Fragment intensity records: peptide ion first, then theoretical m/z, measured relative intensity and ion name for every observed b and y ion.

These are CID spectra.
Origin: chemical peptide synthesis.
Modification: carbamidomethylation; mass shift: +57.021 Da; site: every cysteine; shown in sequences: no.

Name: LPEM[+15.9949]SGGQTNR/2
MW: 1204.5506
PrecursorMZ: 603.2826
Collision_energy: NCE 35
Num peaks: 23
175.119 1 y1
211.144 2 b2
289.162 2 y2
340.187 3 b3
360.175 1 y7++
390.210 5 y3
433.693 1 y8++
487.222 3 b4
498.214 2 y9++
518.268 2 y4
546.741 100 y10++
574.254 2 b5
575.290 5 y5
631.276 1 b6
632.311 10 y6
688.297 1 b7
719.343 16 y7
816.356 2 b8
866.378 10 y8
917.403 1 b9
995.421 12 y9
1031.446 1 b10
1092.474 1 y10

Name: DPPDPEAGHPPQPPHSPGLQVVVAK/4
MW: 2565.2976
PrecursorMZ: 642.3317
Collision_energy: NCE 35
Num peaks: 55
213.087 100 b2
218.150 4 y2
258.181 1 y5++
310.140 28 b3
317.218 2 y3
378.893 1 y11+++
407.263 5 y8++
411.243 2 y12+++
416.287 2 y4
425.167 77 b4
455.790 36 y9++
458.693 24 b9++
486.281 1 y14+++
499.306 22 y10++
507.220 3 b10++
515.355 5 y5
518.631 5 y15+++
585.269 61 b17+++
596.669 10 y17+++
604.276 3 b18+++
615.676 33 y18+++
616.362 9 y12++
641.971 1 b19+++
651.262 7 b6
664.888 32 y13++
684.657 2 b20+++
714.720 5 y21+++
716.828 16 b14++
717.680 11 b21+++
728.917 7 y14++
750.703 6 b22+++
756.498 12 y7
777.444 9 y15++
779.321 1 b8
783.726 4 b23+++
785.358 14 b15++
785.413 14 y23+++
807.405 4 b24+++
813.519 8 y8
817.764 14 y24+++
877.400 1 b17++
905.911 1 b18++
910.572 51 y9
916.380 21 b9
962.453 3 b19++
997.604 9 y10
1013.432 1 b10
1023.050 3 y20++
1026.482 13 b20++
1071.576 22 y21++
1110.485 1 b11
1129.090 1 y22++
1134.663 2 y11
1231.716 1 y12
1328.769 1 y13

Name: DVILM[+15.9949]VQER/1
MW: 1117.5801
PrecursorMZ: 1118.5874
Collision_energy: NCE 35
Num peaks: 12
328.187 1 b3
432.220 2 y3
441.271 2 b4
531.289 7 y4
588.306 7 b5
678.324 1 y5
687.375 5 b6
791.408 1 y6
815.433 4 b7
904.492 2 y7
944.476 7 b8
1003.560 100 y8

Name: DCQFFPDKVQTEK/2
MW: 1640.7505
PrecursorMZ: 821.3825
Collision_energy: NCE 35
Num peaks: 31
276.065 9 b2
276.155 9 y2
377.203 6 y3
404.123 15 b3
424.230 1 y7++
472.756 2 y8++
505.262 7 y4
546.290 2 y9++
551.192 24 b4
569.255 3 b9++
604.330 6 y5
619.824 4 y10++
633.285 1 b10++
683.808 9 b11++
683.854 9 y11++
698.260 20 b5
732.425 21 y6
748.330 5 b12++
763.869 95 y12++
795.313 3 b6
847.452 3 y7
910.340 2 b7
944.505 100 y8
1038.435 1 b8
1091.573 41 y9
1137.503 11 b9
1238.642 21 y10
1265.562 8 b10
1366.610 4 b11
1366.700 4 y11
1495.652 6 b12

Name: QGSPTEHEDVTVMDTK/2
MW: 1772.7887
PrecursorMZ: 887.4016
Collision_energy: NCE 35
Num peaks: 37
248.160 14 y2
273.119 2 b3
363.187 23 y3
370.172 2 b4
471.220 2 b5
491.199 1 b9++
494.228 59 y4
519.245 2 y9++
587.774 9 y10++
593.296 21 y5
600.262 7 b6
652.295 11 y11++
694.344 60 y6
702.819 7 y12++
706.312 7 b13++
737.321 12 b7
751.346 100 y13++
763.825 9 b14++
793.412 59 y7
794.862 56 y14++
814.349 42 b15++
823.372 74 y15++
866.364 15 b8
908.439 31 y8
981.391 11 b9
1037.482 41 y9
1080.459 14 b10
1174.541 56 y10
1181.507 10 b11
1280.575 18 b12
1303.583 10 y11
1404.631 5 y12
1411.616 8 b13
1501.684 6 y13
1526.643 33 b14
1588.716 2 y14
1627.690 4 b15

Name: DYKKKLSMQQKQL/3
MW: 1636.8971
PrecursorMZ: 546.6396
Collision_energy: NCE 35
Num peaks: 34
194.631 1 y3++
204.100 1 b3++
258.661 1 y4++
260.160 7 y2
322.690 3 y5++
332.195 2 b5++
388.255 7 y3
388.737 7 b6++
431.726 3 y7++
432.253 4 b7++
488.268 9 y8++
497.773 100 b8++
516.314 7 y4
535.287 16 b4
552.316 11 y9++
616.363 57 y10++
625.832 22 b10++
644.373 7 y5
663.382 6 b5
680.411 62 y11++
689.879 81 b11++
753.909 18 b12++
761.942 1 y12++
775.413 4 y6
776.466 6 b6
862.445 5 y7
863.499 5 b7
975.529 2 y8
994.539 2 b8
1103.624 1 y9
1122.598 2 b9
1231.719 1 y10
1250.656 1 b10
1378.751 1 b11